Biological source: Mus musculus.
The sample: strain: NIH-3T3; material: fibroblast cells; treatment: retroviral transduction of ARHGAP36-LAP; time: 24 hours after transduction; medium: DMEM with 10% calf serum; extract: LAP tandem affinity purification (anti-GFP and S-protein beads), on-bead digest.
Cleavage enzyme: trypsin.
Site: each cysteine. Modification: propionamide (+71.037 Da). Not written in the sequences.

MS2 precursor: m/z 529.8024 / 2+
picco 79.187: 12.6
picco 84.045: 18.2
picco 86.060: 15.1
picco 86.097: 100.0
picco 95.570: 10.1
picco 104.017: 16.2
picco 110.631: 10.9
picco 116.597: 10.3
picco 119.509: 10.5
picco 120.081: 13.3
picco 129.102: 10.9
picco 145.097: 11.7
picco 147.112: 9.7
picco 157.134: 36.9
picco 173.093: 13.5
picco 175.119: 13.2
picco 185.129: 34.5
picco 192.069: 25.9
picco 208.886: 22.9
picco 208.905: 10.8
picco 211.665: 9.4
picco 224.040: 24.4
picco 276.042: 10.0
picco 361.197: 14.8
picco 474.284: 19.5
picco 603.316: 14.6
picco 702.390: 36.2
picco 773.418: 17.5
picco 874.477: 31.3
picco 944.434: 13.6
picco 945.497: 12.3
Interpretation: LATAVEIWR (very strong)
PTMs: none; Error: -1.7 ppm; From protein: Unconventional myosin-IXb (Myo9b, Q9QY06); Protein positions: 1282-1290
Identified fragments:
picco 79.187: 12.6 = n/a
picco 84.045: 18.2 = E-H2O immonium
picco 86.060: 15.1 = n/a
picco 86.097: 100.0 = L/I immonium
picco 95.570: 10.1 = n/a
picco 104.017: 16.2 = n/a
picco 110.631: 10.9 = n/a
picco 116.597: 10.3 = n/a
picco 119.509: 10.5 = n/a
picco 120.081: 13.3 = n/a
picco 129.102: 10.9 = n/a
picco 145.097: 11.7 = int(AT-CO)
picco 147.112: 9.7 = n/a
picco 157.134: 36.9 = a2
picco 173.093: 13.5 = int(AT)
picco 175.119: 13.2 = y1
picco 185.129: 34.5 = b2
picco 192.069: 25.9 = n/a
picco 208.886: 22.9 = n/a
picco 208.905: 10.8 = n/a
picco 211.665: 9.4 = n/a
picco 224.040: 24.4 = n/a
picco 276.042: 10.0 = n/a
picco 361.197: 14.8 = y2
picco 474.284: 19.5 = y3
picco 603.316: 14.6 = y4
picco 702.390: 36.2 = y5
picco 773.418: 17.5 = y6
picco 874.477: 31.3 = y7
picco 944.434: 13.6 = n/a
picco 945.497: 12.3 = y8